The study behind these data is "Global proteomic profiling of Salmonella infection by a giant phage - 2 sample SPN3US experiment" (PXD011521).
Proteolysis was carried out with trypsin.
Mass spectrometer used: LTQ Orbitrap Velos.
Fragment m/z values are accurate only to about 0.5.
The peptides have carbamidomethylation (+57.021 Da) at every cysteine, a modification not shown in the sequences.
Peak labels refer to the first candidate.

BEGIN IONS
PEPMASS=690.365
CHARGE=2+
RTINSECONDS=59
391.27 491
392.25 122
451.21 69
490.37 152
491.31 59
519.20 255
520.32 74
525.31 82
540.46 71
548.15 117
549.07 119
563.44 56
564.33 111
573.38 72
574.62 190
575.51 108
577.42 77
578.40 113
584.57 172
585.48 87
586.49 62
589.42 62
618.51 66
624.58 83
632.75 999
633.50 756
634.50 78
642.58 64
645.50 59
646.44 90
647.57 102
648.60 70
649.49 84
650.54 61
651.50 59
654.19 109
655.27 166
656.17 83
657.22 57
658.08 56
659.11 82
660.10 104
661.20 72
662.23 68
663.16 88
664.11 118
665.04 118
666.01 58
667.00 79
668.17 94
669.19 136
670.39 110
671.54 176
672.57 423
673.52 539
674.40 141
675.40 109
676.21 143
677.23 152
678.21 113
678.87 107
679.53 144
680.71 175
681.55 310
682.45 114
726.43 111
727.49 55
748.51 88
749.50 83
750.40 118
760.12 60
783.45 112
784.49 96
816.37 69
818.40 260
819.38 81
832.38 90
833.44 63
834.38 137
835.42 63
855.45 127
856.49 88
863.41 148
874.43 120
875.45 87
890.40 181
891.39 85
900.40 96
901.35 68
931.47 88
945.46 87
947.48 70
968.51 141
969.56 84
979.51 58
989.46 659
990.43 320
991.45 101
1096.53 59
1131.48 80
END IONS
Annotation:
391.27: y3+ +PFK
490.37: y4+ +V
589.42: y5+ +V
726.43: y6+ +H
855.45: y7+ +E
968.51: y8+ +L
1096.53: y9+ +Q
632.75: y11++ +PA
525.31: b5+
654.19: b6+ +E
890.40: b8+ +HV
989.46: b9+ +V
681.55: p-H2O++
392.25: y3+ 13C
491.31: y4+ 13C
727.49: y6+ 13C
856.49: y7+ 13C
891.39: b8+ 13C
969.56: y8+ 13C
990.43: b9+ 13C
ID: DPAQLEHVVPFK
How sure: near certain, 99%
Modifications: none; Bonds covered: 8 of 11; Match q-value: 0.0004; Residues whose order the peaks leave open: P2-A3, P10-K12